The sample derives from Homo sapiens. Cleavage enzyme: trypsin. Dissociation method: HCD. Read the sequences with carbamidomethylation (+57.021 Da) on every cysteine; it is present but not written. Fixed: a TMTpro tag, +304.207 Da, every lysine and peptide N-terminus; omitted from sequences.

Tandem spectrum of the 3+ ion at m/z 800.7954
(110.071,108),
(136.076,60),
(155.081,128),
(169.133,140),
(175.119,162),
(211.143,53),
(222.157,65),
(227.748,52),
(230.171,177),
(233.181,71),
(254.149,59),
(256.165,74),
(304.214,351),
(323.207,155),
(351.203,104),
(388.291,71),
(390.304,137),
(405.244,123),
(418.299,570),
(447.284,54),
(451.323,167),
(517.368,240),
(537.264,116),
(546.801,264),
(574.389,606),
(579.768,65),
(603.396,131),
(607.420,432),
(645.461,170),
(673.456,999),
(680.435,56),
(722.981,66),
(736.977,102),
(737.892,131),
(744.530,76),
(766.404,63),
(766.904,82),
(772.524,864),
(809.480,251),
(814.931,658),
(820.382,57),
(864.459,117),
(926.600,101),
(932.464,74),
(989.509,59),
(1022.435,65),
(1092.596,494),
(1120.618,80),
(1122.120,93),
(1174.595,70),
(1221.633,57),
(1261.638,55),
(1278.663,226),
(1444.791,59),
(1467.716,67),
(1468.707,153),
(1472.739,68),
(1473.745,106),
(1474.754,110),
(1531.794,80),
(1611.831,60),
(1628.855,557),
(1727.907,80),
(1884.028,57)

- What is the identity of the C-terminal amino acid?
  R, that is, arginine.

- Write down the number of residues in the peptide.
  Number of residues: 18.

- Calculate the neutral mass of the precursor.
  2399.364 Da, from (m/z − 1.00728) × 3.

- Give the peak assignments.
    155.081 internal PG
  175.119 y1
  254.149 internal VPG
  256.165 internal VGV
  304.214 y2^2
  351.203 internal VPGP
  390.304 a1
  405.244 y4^2
  418.299 b1
  517.368 b2
  537.264 internal PGPVGE
  546.801 y7^2
  574.389 b3
  607.420 y2
  645.461 a4
  673.456 b4
  737.892 y11^2
  744.530 a5
  766.404 y12^2
  766.904 y12^2 13C
  772.524 b5
  809.480 y4
  814.931 y13^2
  864.459 y14^2
  926.600 b7
  1092.596 y7
  1221.633 y8
  1261.638 y9-NH3
  1278.663 y9
  1531.794 y12
  1611.831 y13-NH3
  1628.855 y13
  1727.907 y14
  1884.028 y16

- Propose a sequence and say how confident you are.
  LVGVVPGPVGEPADSDKR
How sure: 99%

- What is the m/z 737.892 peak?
  At m/z 737.892: y11^2, corresponding to the last 11 residues (PVGEPADSDKR), charge 2+.